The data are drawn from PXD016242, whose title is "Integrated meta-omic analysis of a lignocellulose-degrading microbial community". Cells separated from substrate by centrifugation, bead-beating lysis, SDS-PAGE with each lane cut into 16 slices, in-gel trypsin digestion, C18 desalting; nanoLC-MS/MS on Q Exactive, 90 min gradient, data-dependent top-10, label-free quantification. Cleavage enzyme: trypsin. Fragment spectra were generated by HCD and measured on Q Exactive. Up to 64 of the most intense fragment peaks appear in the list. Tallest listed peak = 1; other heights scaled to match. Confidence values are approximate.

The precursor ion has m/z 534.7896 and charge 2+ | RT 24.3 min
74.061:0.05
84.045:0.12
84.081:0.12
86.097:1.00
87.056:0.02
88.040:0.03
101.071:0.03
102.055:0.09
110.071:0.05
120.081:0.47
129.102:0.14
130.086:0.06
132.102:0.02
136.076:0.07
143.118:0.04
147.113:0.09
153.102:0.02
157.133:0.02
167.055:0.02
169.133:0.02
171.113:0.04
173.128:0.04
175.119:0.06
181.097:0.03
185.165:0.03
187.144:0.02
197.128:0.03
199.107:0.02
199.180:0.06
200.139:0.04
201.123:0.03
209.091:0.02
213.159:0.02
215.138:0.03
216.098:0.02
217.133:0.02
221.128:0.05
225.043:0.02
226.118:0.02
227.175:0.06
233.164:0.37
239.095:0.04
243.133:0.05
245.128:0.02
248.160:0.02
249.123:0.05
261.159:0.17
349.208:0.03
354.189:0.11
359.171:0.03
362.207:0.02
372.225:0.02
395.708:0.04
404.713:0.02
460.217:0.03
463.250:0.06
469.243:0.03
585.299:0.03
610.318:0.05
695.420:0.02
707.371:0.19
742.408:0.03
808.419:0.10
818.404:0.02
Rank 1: LFTPFNTTK
Probability correct: 99%
Also possible: none
Formula: C51H77N11O14
Calculated monoisotopic mass: 1067.5651 Da
Matched intensity: 74%
Organism: Coprothermobacter proteolyticus
Order not shown by the fragments: L1-F2
Peaks accounted for: {"imm. T": 74.061, "imm. K-NH3": 84.081, "imm. L/I": 86.097, "imm. N": 87.056, "imm. F": 120.081, "y1-H2O": 129.102, "y1-NH3": 130.086, "y1": 147.113, "internal TP-CO": 171.113, "internal TP-H2O": 181.097, "internal TP": 199.107, "internal NT": 216.098, "internal PF-CO": 217.133, "internal FT-CO": 221.128, "a2": 233.164, "internal PF": 245.128, "y2": 248.160, "internal FT": 249.123, "b2": 261.159, "y3": 349.208, "y6++": 354.189, "internal PFN": 359.171, "b3": 362.207, "y7-H2O++": 395.708, "y7++": 404.713, "internal TPFN": 460.217, "y4": 463.250, "y8-H2O++": 469.243, "y5": 610.318, "y6": 707.371, "y7": 808.419}